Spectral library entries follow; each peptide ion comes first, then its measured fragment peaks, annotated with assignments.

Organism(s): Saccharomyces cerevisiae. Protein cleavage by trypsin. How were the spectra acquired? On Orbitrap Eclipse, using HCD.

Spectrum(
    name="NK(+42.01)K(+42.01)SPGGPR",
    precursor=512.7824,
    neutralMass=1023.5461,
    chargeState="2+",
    data={126.0912: (78, "imm K(ac)-NH3"), 126.0965: 1, 132.0767: 5, 143.1178: (2, "imm K(ac)"), 175.1191: (4, "y1"), 181.5674: 3, 188.1395: 3, 198.1240: 1, 199.1077: 3, 216.1342: 1, 240.1346: (2, "int(K(+42.01)S-H2O)"), 242.1375: (1, "y5^2+"), 246.1565: 2, 255.1454: (2, "y2-NH3"), 256.2021: 5, 258.1450: (2, "int(K(+42.01)S)"), 268.1294: (6, "b2-NH3"), 272.1717: (3, "y2"), 285.1558: (36, "b2"), 302.1829: 4, 312.1673: (1, "y3-NH3"), 329.1933: (3, "y3"), 341.2184: (6, "int(K(+42.01)K(+42.01))"), 351.2029: 2, 361.7010: (2, "y7-H2O^2+"), 369.2137: 1, 379.1975: 2, 386.2147: (6, "y4"), 420.2244: 4, 421.2084: 3, 423.2356: 2, 428.2504: (3, "int(K(+42.01)K(+42.01)S)"), 437.2509: (3, "b3-H2O"), 438.2354: (10, "b3-NH3"), 446.7534: (2, "y8-H2O^2+"), 451.7460: 29, 455.2614: (15, "b3"), 460.7512: 9, 465.7425: 2, 466.2405: (7, "y5-NH3"), 480.2495: 2, 483.2674: (56, "y5"), 495.7543: 3, 503.7762: (1, "precursor-H2O^2+"), 504.2540: 1, 535.2628: 1, 540.2897: 2, 542.2934: (2, "b4"), 552.2890: (6, "y6-H2O"), 553.2769: (2, "y6-NH3"), 562.2724: 1, 570.2993: (88, "y6"), 580.2836: 6, 612.3102: 2, 667.3165: 2, 676.3085: 4, 720.3793: 1, 722.3942: (6, "y7-H2O"), 732.3785: 3, 740.4045: (100, "y7"), 750.3887: 19, 754.3477: 6, 910.5093: (3, "y8"), 920.4942: 16}
)
Certainty: 90%

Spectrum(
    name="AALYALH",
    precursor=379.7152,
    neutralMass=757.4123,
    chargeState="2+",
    data={84.0809: 9, 86.0965: (49, "imm L/I"), 86.0997: 2, 110.0675: 2, 110.0715: (39, "imm H"), 112.0873: 2, 115.0868: (34, "a2"), 116.0708: 2, 120.0810: 16, 126.0916: 20, 129.1025: 12, 132.0810: 4, 136.0760: (20, "imm Y"), 143.0818: (14, "b2"), 143.1184: 3, 156.0697: 2, 156.0772: (100, "y1"), 157.1340: (13, "int(AL-CO)"), 158.0928: 7, 159.0921: 4, 166.0616: 3, 170.0606: 14, 171.1496: 2, 174.1610: 3, 175.1197: 25, 181.5639: 21, 182.1297: 3, 183.1137: 2, 185.1290: (5, "int(AL)"), 205.0981: 2, 207.1137: (5, "int(YA-CO)"), 211.1447: 2, 215.1152: 3, 223.1564: 2, 232.1413: 2, 234.1248: 2, 235.1089: (9, "int(YA)"), 249.1608: (13, "int(LY-CO)"), 251.1513: (7, "y2-H2O"), 253.1226: 8, 256.1668: (2, "b3"), 269.1618: (24, "y2"), 272.1746: 2, 277.1560: (14, "int(LY)"), 304.1632: 2, 312.6843: 3, 322.1891: (2, "y3-H2O"), 327.1450: 2, 340.1994: (16, "y3"), 348.1934: (18, "int(ALY)"), 352.6924: 5, 361.2008: 3, 362.1841: 3, 419.2300: (2, "b4"), 458.3099: 2, 487.3015: 4, 503.2634: (18, "y4"), 545.3436: 2, 549.3156: 2, 616.3488: (4, "y5"), 625.3636: 2, 644.3748: 3, 721.4130: 2, 722.4161: 4}
)
Certainty: 95%